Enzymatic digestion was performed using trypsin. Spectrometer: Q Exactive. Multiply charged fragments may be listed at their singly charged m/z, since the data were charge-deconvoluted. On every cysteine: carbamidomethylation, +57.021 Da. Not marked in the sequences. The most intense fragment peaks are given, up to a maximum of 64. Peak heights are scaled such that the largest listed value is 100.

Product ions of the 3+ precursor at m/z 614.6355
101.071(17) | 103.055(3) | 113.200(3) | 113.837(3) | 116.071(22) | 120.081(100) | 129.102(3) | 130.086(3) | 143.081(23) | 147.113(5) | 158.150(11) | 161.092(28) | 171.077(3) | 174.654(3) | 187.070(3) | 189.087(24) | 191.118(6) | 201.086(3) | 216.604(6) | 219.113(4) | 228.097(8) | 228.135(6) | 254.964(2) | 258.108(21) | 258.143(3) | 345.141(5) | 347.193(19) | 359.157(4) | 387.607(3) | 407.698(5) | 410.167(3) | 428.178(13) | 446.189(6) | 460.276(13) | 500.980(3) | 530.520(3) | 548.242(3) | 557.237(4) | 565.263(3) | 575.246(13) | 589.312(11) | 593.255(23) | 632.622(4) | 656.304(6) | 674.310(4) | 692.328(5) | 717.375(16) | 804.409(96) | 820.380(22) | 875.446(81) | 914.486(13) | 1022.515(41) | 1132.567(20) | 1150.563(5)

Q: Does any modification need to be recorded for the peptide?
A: The answer is no.

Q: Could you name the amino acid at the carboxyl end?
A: Lysine, K.

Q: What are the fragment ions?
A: 101.071 Imm-Q; 120.081 Imm-F; 129.102 y1-H2O+; 130.086 y1-NH3+; 147.113 y1+; 161.092 a2+; 171.077 b2-H2O+; 187.070 int. GE; 189.087 b2+; 191.118 int. AF-CO; 201.086 int. EA; 219.113 int. AF; 228.097 b3-H2O+; 228.135 int. VQ; 258.108 int. QE; 258.143 y2-H2O+; 345.141 int. SQE; 347.193 y3+; 359.157 int. TGEA; 428.178 b5-H2O+; 446.189 b5+; 460.276 y4+; 565.263 a6+; 575.246 b6-H2O+; 589.312 y5+; 593.255 b6+; 674.310 b7-H2O+; 692.328 b7+; 717.375 y6+; 804.409 y7+; 820.380 b8+; 875.446 y8+; 1022.515 y9+; 1132.567 y10-H2O+; 1150.563 y10+

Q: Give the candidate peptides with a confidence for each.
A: STGEAFVQFASQEIAEK (99%)

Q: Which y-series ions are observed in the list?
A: y1, y3, y4, y5, y6, y7, y8, y9 and y10.